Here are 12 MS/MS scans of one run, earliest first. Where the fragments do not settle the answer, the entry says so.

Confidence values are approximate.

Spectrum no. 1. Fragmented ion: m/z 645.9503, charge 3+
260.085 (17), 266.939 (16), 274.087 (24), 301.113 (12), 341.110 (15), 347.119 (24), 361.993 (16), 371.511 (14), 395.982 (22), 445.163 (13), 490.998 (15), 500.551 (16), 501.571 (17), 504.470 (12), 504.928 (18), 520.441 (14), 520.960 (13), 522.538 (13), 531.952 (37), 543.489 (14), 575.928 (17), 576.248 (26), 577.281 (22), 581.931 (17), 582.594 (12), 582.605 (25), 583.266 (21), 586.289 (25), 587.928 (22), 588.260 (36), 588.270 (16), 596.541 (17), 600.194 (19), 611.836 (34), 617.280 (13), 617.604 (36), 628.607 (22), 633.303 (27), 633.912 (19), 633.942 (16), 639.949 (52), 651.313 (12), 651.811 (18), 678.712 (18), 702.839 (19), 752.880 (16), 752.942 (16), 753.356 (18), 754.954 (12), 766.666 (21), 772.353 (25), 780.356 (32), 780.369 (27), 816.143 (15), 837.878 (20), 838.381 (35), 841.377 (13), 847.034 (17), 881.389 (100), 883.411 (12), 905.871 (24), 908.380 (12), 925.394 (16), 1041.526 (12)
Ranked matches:
- SSSDGSNMEGESSYSKRK	fairly confident, 90%
Modifications: none
Formula: C75H122N24O34S
Share of listed intensity explained: 27%
Protein match: Seminal vesicle secretory protein 4 (Svs4, P18419)
Peak identities:
y16^2 881.389
precursor-18^3 639.949
y16^3 M+1 588.260
y15^2 M+1 838.381
y14^2 780.356
y16^3 587.928
y10-17^2 577.281
y15^2 837.878
y11^2 M+1 651.811
y11^2 651.313
y9 1041.526

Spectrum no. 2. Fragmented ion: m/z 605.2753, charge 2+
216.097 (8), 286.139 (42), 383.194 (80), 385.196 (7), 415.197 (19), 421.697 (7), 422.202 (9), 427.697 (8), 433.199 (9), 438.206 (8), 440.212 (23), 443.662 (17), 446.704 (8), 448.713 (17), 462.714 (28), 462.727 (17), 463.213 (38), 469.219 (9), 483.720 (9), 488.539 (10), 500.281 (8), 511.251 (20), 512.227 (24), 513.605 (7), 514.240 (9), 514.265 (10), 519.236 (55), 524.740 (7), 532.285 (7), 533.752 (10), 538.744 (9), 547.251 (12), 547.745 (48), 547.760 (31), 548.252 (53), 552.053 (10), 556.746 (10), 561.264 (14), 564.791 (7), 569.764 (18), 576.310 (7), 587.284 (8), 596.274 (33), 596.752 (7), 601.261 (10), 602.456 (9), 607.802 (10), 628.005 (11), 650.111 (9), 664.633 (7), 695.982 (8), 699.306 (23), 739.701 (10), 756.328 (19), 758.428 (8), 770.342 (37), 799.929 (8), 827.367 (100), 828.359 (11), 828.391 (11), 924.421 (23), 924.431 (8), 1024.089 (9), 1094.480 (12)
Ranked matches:
- VEGPQENENPP	doubtful, 30%
- something unlisted	leaning, 70%
Peak identities:
y7 827.367
b4 383.194
b3 286.139
precursor-18^2 596.274
y6 699.306
y8 924.421
b5 511.251
b10 1094.480
y4-18 438.206
precursor-17^2 596.752

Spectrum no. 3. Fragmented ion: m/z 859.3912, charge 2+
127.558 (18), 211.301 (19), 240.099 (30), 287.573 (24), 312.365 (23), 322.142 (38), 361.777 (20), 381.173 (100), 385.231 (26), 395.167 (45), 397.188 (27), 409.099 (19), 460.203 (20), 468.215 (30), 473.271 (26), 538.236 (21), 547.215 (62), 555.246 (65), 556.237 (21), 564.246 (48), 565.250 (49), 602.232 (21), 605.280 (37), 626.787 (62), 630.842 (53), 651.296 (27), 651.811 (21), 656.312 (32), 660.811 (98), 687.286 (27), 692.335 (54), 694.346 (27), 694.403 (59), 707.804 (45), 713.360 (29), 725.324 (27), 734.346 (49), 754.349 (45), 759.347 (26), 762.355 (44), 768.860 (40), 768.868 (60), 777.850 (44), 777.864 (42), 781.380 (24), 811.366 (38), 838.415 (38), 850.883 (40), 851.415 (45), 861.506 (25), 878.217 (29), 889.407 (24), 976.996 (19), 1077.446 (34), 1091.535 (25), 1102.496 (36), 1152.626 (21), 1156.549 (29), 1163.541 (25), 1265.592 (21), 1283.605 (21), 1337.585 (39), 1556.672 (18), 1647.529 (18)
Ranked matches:
- SYGQQKSQQQSSFSQ	tentative, 50%
- something unlisted	tentative, 50%
Peak identities:
y3 381.173
y5 555.246
b5-17 547.215
b6 692.335
y13^2 734.346
b5 564.246
b7-17 762.355
b14-17^2 777.850
precursor-17^2 850.883
b12 1337.585
internal SSF 322.142
y7 811.366
y4 468.215
b10 1163.541
b8-18 889.407
y11-17 1265.592

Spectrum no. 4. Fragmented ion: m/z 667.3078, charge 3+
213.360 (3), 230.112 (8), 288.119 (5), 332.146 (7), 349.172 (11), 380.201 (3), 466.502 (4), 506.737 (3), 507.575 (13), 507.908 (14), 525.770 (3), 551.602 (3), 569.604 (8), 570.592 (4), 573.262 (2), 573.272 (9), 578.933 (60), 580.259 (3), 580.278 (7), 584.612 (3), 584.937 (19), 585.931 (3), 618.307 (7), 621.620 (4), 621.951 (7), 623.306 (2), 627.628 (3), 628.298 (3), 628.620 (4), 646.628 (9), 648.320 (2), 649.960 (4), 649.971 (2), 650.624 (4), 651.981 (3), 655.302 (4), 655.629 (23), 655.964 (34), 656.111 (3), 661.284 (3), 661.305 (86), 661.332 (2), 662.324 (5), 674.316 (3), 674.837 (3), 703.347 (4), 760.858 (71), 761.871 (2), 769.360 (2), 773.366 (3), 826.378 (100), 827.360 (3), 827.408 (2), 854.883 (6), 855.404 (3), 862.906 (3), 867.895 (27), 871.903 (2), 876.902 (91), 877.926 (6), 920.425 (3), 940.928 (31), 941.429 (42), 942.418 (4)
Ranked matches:
- MQSQRRVYGQGGGDMTQT	fairly confident, 90%
Modifications: none
Formula: C79H130N28O29S2
Share of listed intensity explained: 59%
Peak identities:
b15^2 826.378
b16^2 876.902
precursor-18^3 661.305
b14^2 760.858
b17^2 M+1 941.429
b17^2 940.928
b16-18^2 867.895
y3 349.172
y2-18 230.112
y3-17 332.146
b13^2 703.347
b12^2 674.837
y15^2 827.408

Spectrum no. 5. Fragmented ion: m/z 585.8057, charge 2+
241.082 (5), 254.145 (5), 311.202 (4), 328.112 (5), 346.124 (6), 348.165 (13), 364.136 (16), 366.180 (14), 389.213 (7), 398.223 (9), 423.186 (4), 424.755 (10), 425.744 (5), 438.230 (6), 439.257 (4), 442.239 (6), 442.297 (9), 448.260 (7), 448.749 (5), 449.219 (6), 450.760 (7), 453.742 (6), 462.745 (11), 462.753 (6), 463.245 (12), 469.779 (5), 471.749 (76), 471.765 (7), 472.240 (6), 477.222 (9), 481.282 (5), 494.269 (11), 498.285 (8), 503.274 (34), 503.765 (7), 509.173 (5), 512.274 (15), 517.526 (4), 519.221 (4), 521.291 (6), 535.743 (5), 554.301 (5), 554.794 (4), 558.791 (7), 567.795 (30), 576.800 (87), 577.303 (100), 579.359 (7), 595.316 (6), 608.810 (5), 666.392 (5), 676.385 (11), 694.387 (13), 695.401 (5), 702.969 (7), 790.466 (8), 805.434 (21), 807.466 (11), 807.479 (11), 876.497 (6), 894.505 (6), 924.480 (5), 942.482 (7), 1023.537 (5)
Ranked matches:
- EVHTKVISEE	fairly confident, 90%
Modifications: none
Formula: C50H83N13O19
Share of listed intensity explained: 66%
Peak identities:
b5-18 577.303
precursor-18^2 576.800
y8^2 471.749
b9-18^2 503.274
y7 805.434
y3 364.136
b9^2 512.274
b3 366.180
b3-18 348.165
b6 694.387
y8-18^2 M+1 463.245
b7 807.466
y8-18^2 462.745
b6-18 676.385
y4 477.222
b9-17^2 503.765
y8 942.482
y9^2 521.291
b8-18 876.497
y3-18 346.124
b5 595.316
b8 894.505
b4-18 449.219
y8-18 924.480
b9 1023.537
a6 666.392

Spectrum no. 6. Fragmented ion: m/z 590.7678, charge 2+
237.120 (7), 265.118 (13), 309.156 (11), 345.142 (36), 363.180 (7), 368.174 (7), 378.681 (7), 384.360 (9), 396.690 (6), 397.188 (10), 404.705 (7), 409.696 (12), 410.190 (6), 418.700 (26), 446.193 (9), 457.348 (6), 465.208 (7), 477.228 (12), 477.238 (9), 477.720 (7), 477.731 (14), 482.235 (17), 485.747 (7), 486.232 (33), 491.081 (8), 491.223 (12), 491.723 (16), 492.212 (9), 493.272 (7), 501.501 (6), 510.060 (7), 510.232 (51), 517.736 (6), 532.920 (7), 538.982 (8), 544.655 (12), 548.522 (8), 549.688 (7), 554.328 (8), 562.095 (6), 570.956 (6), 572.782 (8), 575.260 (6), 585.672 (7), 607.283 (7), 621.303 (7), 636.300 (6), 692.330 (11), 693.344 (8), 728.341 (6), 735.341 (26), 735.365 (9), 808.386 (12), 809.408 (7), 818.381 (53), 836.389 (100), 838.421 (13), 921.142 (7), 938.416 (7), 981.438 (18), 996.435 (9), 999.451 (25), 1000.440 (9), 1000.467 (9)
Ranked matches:
- GSVEHPQTYY	fairly confident, 90%
Modifications: none
Formula: C53H73N13O18
Share of listed intensity explained: 54%
Protein match: Serotransferrin (Tf, Q921I1)
Peak identities:
b8 836.389
b8-18 818.381
b5 510.232
y2 345.142
b8^2 418.700
b7 735.341
b9 999.451
b9-18 981.438
a5 482.235
b9-17^2 491.723
internal TY 265.118
b8-18^2 409.696
b9-18^2 491.223
y3 446.193
b5-18 492.212
internal HPQ 363.180
b7^2 368.174
b6 607.283
b8-17^2 410.190

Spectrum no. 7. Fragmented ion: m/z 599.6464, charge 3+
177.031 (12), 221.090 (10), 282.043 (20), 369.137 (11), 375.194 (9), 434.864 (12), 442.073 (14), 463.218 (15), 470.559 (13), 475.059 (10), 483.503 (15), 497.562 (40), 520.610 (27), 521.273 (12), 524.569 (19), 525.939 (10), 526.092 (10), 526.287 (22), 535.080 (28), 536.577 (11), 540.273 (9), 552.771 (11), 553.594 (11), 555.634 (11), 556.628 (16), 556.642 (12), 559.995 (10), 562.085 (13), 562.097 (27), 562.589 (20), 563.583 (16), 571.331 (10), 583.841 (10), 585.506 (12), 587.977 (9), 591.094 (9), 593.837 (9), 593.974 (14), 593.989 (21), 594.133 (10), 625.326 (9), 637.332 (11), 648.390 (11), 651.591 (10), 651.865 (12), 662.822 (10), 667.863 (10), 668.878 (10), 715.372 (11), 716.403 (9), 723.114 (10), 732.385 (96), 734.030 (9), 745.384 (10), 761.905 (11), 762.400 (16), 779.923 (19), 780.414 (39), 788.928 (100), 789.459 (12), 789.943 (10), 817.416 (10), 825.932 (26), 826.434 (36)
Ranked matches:
- GYLEQYRKKVQEQQ	fairly confident, 90%
Modifications: none
Formula: C79H125N23O25
Share of listed intensity explained: 39%
Peak identities:
y12^2 788.928
y11^2 732.385
y12-17^2 780.414
b13^2 M+1 826.434
b13^2 825.932
y12^3 526.287
y12-18^2 779.923
b12^2 M+1 762.400
b4 463.218
precursor-17^3 593.974
b12^2 761.905
y10^2 667.863
b2 221.090
b13-17^2 817.416

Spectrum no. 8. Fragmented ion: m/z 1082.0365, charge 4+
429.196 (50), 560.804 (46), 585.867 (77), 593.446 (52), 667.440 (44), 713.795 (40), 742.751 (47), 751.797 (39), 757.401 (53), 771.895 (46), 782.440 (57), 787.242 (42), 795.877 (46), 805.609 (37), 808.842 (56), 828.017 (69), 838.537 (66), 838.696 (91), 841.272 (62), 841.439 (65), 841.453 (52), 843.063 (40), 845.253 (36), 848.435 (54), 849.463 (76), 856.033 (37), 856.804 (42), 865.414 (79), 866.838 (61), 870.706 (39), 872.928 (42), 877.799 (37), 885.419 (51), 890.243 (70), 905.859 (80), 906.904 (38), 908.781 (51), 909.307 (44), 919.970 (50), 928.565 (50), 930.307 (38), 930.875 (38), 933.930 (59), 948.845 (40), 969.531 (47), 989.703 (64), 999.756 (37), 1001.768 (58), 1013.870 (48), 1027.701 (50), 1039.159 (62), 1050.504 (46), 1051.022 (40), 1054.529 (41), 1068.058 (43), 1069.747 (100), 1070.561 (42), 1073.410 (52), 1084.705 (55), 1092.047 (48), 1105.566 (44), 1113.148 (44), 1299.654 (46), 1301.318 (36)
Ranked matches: no reliable match

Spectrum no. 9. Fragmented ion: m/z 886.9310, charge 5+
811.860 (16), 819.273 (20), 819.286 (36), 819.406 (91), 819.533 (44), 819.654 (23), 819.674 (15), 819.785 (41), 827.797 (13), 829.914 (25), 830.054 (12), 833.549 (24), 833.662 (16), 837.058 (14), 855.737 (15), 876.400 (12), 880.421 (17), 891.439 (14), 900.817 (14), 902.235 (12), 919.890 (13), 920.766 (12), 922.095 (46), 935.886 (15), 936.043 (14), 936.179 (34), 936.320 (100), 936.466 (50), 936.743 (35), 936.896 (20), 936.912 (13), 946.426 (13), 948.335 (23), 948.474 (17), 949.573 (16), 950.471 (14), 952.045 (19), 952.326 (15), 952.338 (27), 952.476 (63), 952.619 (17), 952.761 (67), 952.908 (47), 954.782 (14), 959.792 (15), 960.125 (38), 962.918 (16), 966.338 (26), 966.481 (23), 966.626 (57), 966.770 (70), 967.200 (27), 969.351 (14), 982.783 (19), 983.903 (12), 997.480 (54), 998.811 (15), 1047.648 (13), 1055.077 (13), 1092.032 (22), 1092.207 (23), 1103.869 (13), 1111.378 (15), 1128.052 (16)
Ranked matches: none found

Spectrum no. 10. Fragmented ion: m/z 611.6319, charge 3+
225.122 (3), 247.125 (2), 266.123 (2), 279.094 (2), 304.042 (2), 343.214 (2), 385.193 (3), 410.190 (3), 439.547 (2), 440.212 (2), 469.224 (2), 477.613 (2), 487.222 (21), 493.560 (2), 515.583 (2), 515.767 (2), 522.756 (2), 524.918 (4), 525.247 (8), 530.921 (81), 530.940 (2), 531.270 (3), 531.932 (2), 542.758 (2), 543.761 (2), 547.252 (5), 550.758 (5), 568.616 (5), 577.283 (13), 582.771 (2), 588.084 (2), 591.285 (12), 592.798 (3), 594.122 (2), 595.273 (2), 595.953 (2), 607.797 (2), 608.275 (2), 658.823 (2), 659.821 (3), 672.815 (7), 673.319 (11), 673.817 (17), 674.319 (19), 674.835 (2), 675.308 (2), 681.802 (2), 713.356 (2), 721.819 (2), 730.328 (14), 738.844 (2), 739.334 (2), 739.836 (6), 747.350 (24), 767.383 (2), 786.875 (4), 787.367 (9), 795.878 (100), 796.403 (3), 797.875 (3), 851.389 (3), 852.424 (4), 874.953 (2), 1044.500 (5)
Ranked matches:
- [Acetyl]-SLPFYQRSHQHYDL	confident, 99%
Modifications: acetylation on the N-terminus
Formula: C84H117N23O24
Share of listed intensity explained: 61%
Protein match: Myomesin-1 (Myom1, Q62234)
Peak identities:
y12^2 795.878
y12^3 530.921
y11^2 747.350
y10^2 M+1 674.319
y10^2 673.817
y12-17^2 787.367
y4 547.252
y13^3 568.616
y12-18^2 786.875
y13^2 852.424
y3 410.190
b2-18 225.122
b13^2 851.389
y11-17^2 738.844
y2 247.125
y5 675.308

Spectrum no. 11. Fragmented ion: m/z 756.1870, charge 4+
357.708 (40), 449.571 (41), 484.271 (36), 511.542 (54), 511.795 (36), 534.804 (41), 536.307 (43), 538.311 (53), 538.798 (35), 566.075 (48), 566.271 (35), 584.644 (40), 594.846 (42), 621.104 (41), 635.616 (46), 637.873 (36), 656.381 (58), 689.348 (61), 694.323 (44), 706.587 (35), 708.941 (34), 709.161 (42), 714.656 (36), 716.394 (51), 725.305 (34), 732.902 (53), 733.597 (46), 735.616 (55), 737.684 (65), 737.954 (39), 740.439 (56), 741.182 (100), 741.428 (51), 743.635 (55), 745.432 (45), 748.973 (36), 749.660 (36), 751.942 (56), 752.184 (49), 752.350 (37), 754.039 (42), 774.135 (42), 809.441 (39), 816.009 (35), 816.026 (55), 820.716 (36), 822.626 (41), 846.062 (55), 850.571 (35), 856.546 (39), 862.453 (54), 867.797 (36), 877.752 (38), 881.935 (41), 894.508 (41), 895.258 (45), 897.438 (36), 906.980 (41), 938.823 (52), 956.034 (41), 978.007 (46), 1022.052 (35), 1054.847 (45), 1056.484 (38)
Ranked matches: unidentified

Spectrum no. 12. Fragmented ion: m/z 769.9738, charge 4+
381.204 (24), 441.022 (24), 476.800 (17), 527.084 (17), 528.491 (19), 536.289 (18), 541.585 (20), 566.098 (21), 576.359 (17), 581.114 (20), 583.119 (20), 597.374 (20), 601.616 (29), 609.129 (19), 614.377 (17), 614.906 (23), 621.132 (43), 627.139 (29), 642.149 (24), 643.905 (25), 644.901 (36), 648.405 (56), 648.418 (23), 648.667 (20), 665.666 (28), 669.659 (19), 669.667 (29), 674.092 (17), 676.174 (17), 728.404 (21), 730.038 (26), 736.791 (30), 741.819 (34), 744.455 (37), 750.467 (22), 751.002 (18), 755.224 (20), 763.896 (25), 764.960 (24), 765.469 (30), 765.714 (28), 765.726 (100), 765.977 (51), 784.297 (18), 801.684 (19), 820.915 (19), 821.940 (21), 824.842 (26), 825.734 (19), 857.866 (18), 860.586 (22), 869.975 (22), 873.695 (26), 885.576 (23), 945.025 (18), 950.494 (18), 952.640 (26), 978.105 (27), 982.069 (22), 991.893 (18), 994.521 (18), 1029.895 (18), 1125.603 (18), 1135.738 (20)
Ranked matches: none found

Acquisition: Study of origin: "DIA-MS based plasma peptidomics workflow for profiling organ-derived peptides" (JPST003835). The sample is from Mus musculus. Sample details: material: muscle; extract: endogenous peptide extract. No protease digestion was performed before the peptides were measured. Data were collected on timsTOF HT.